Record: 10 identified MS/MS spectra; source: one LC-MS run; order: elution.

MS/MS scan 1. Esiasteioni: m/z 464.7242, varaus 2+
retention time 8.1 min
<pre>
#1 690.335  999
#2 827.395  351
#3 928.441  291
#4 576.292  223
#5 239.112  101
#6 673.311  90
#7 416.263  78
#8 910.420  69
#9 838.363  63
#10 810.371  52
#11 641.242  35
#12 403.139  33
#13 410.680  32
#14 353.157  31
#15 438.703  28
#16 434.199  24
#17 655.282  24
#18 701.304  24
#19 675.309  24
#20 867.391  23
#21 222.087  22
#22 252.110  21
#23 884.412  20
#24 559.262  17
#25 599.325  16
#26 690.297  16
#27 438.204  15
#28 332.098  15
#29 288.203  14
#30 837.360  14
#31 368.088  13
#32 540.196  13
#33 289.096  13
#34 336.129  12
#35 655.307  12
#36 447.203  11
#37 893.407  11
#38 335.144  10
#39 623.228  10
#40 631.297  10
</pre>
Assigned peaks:
288.20 y_2
416.26 y_4
576.29 y_5
690.34 y_6
827.40 y_7
239.11 b_2
353.16 b_3
641.24 b_6
559.26 y_5-NH3
673.31 y_6-NH3
810.37 y_7-NH3
335.14 b_3-H2O
336.13 b_3-NH3
928.44 parent
252.11 int(HN)
289.10 int(C(cam)GA)
403.14 int(NC(cam)GA)
Putative peptide: THNC(cam)GALR
Certainty: high, 99%
Precursor mass error: -0.7 ppm | Backbone bonds with an ion: 5 of 7 | Order taken from the database: G5-A6, L7-R8

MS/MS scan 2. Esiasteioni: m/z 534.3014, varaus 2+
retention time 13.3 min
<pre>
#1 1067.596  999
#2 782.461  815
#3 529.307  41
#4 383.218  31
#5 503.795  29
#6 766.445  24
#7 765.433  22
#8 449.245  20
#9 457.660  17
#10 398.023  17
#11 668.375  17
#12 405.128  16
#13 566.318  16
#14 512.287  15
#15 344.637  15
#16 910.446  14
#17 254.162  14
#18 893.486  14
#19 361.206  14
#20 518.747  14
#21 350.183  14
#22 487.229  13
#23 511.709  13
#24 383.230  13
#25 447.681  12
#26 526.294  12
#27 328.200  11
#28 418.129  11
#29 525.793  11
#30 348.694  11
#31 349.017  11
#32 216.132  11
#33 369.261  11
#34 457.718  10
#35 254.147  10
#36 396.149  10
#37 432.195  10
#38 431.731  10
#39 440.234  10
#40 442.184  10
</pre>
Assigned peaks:
529.31 y_5
782.46 y_7
449.25 y_8++
893.49 b_9
512.29 y_5-NH3
668.38 y_6-NH3
765.43 y_7-NH3
383.22 y_7-NH3++
525.79 parent-NH3++
1067.60 parent
254.16 int(PR)
526.29 parent-NH3++ M+1
Putative peptide: IGDPRPGVTR
Certainty: fairly high, 90%
Precursor mass error: -0.1 ppm | Backbone bonds with an ion: 4 of 9 | Order taken from the database: I1-G2, P4-R5, P6-T9

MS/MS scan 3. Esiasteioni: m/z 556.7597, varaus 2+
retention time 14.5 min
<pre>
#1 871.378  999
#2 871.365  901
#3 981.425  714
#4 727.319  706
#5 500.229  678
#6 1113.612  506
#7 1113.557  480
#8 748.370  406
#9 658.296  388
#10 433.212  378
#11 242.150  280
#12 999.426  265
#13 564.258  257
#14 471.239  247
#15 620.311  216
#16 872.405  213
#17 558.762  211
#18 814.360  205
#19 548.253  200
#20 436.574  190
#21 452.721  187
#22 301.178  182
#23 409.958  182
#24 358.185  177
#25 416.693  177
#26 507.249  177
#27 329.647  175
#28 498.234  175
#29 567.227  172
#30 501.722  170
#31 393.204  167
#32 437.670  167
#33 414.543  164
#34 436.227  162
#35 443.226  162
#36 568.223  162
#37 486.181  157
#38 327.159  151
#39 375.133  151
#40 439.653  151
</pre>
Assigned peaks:
433.21 y_4
564.26 y_5
727.32 y_6
814.36 y_7
871.38 y_8
999.43 y_9
242.15 b_2
358.19 y_3-H2O
981.43 y_9-H2O
548.25 parent-NH3++
Putative peptide: IQGSYMGSNR
Certainty: high, 99%
Precursor mass error: -2.9 ppm | Backbone bonds with an ion: 6 of 9 | Order taken from the database: G7-R10

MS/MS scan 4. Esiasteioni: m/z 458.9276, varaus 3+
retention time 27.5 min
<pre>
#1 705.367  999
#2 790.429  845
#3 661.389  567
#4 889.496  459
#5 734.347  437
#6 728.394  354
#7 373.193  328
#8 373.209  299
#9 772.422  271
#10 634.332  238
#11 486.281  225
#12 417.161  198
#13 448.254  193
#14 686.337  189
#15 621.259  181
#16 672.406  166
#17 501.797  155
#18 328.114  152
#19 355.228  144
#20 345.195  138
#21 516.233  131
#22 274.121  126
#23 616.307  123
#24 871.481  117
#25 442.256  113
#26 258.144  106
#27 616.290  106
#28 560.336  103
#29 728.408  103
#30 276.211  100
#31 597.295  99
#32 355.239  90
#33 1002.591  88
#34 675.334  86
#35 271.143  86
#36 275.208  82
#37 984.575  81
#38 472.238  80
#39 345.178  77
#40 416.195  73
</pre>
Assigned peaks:
275.21 y_2
560.34 y_5
661.39 y_6
790.43 y_7
889.50 y_8
1002.59 y_9
501.80 y_9++
274.12 b_3
373.19 b_4
486.28 b_5
772.42 y_7-H2O
871.48 y_8-H2O
984.58 y_9-H2O
345.20 a_4
417.16 int(ETDA)
Putative peptide: MAAVLVETDAVKK
Certainty: high, 99%
Precursor mass error: +1.5 ppm | Backbone bonds with an ion: 7 of 12 | Order taken from the database: M1-A3, D9-V11

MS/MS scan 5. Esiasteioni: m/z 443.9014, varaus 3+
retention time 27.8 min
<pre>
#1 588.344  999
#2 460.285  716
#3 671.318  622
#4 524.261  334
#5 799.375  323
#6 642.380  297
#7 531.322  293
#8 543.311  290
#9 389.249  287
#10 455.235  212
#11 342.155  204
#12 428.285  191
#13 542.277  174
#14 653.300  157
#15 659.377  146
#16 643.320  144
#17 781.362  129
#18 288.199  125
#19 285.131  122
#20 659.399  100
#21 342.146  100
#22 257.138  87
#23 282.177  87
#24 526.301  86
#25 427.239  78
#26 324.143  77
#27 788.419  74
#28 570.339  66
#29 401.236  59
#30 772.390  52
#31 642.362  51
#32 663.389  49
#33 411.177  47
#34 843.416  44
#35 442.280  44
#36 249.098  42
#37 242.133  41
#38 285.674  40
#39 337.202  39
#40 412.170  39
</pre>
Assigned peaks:
288.20 y_2
389.25 y_3
460.29 y_4
531.32 y_5
588.34 y_6
659.38 y_7
788.42 y_8
285.13 b_2
342.16 b_3
455.24 b_4
542.28 b_5
671.32 b_6
799.38 b_8
442.28 y_4-H2O
570.34 y_6-H2O
285.67 y_6-H2O++
642.36 y_7-NH3
324.14 b_3-H2O
524.26 b_5-H2O
653.30 b_6-H2O
781.36 b_8-H2O
257.14 a_2
427.24 a_4
643.32 a_6
Putative peptide: HFGLSEAGAATIR
Certainty: high, 99%
Precursor mass error: -1.0 ppm | Backbone bonds with an ion: 10 of 12 | Order taken from the database: H1-F2, I12-R13

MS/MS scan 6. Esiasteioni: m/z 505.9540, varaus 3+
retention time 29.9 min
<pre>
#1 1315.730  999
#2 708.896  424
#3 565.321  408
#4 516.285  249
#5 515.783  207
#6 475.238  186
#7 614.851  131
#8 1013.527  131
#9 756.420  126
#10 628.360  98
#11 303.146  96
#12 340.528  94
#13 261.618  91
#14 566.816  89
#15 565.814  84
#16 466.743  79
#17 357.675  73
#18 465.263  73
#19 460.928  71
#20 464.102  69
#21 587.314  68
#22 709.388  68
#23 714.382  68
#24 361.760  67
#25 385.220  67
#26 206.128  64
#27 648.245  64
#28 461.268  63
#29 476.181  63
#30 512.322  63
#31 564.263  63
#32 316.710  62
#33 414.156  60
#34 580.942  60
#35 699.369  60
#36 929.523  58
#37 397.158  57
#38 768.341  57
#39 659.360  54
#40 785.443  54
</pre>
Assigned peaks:
929.52 y_8
465.26 y_8++
515.78 y_9++
565.32 y_10++
614.85 y_11++
1315.73 y_12
708.90 y_13++
1013.53 y_9-NH3
385.22 int(VER)
516.29 y_9++ M+1
Putative peptide: VTSVVTGALEVERR
Certainty: fairly high, 90%
Precursor mass error: -1.0 ppm | Backbone bonds with an ion: 6 of 13 | Order taken from the database: G7-R14

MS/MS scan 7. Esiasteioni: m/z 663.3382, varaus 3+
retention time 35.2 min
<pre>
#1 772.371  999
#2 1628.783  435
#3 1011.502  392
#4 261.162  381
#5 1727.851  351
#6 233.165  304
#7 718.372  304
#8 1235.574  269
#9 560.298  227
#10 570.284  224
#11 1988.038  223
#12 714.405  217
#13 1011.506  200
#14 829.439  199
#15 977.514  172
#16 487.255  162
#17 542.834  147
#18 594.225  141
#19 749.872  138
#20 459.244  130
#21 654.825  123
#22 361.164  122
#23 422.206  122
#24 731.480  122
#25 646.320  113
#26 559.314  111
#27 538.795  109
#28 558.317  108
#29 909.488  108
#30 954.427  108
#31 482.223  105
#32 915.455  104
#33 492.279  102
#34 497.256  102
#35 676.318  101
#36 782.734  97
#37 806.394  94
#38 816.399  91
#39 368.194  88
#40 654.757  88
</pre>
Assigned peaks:
560.30 y_4
772.37 y_6
422.21 y_7++
1011.50 y_9
1628.78 y_15
1727.85 y_16
261.16 b_2
977.51 b_9
497.26 y_9-H2O++
654.83 y_12-NH3++
806.39 y_15-NH3++
233.17 a_2
Putative peptide: FLVMTADKAPAAPDFTHR
Certainty: fairly high, 90%
Precursor mass error: -2.9 ppm | Backbone bonds with an ion: 6 of 17 | Order taken from the database: F1-L2, M4-A9, P10-A11, P13-D14, F15-R18

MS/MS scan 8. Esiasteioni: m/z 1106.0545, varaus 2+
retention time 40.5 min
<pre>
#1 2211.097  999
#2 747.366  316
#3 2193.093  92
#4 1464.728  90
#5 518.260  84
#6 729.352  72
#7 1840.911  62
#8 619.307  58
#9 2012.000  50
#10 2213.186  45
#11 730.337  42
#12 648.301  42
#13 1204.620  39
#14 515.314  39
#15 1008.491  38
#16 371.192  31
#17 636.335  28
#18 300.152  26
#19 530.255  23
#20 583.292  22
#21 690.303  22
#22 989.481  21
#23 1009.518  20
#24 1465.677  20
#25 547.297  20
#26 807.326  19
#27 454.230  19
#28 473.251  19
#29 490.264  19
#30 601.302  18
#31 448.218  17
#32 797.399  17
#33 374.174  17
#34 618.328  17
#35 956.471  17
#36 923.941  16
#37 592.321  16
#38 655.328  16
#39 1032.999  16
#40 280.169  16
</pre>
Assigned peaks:
515.31 y_5
1008.49 y_9
1204.62 y_11
1464.73 y_13
1840.91 y_16
956.47 y_17++
300.15 b_3
371.19 b_4
518.26 b_5
619.31 b_6
747.37 b_7
601.30 b_6-H2O
729.35 b_7-H2O
730.34 b_7-NH3
989.48 b_9-H2O
490.26 a_5
2211.10 parent
448.22 int(AFTQ)
690.30 int(PVTYND)
Putative peptide: AEVAFTQPYPVTYNDPALSK
Certainty: fairly high, 90%
Precursor mass error: +2.2 ppm | Backbone bonds with an ion: 8 of 19 | Order taken from the database: A1-V3, P8-Y9, P10-V11, T12-D15, P16-K20

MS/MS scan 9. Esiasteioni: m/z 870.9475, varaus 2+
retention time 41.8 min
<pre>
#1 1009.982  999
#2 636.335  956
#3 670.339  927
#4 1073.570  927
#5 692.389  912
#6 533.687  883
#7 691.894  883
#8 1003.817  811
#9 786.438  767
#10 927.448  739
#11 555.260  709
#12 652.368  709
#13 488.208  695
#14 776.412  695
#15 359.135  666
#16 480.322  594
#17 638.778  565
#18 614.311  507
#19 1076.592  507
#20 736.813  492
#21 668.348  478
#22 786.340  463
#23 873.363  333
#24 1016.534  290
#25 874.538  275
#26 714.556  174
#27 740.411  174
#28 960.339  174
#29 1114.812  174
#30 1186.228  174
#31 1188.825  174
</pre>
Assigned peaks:
1016.53 y_9
1073.57 y_10
691.89 y_13++
359.14 b_3
555.26 b_5
668.35 b_6
776.41 y_14-NH3++
480.32 int(PVIGL)
692.39 y_13++ M+1
Putative peptide: GDWPVIGLEGVDEARK
Certainty: fairly high, 90%
Precursor mass error: -2.2 ppm | Backbone bonds with an ion: 4 of 15 | Order taken from the database: G1-W3, P4-V5, L8-K16

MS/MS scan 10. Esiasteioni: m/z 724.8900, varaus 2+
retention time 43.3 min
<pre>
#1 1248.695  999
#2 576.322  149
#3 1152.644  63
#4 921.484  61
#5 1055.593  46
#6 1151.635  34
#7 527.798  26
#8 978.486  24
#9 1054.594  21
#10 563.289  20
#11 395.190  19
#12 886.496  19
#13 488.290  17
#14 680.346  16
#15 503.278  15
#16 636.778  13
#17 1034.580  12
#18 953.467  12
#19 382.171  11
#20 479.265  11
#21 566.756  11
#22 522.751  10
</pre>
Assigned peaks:
488.29 y_4
886.50 y_8
479.27 y_9++
1054.59 y_10
527.80 y_10++
1151.64 y_11
576.32 y_11++
1248.70 y_12
395.19 b_4
563.29 b_6
Putative peptide: AEPPPAEVVAALER
Certainty: fairly high, 90%
Precursor mass error: -1.1 ppm | Backbone bonds with an ion: 6 of 13 | Order taken from the database: A1-E2, E7-A10, A11-R14

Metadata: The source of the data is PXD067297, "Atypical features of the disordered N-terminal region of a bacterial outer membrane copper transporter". Sample source (organism): Caulobacter vibrioides NA1000. The sample: strain: NA1000; medium: PYE. Proteins were cut into peptides with trypsin. The instrument used was timsTOF Pro.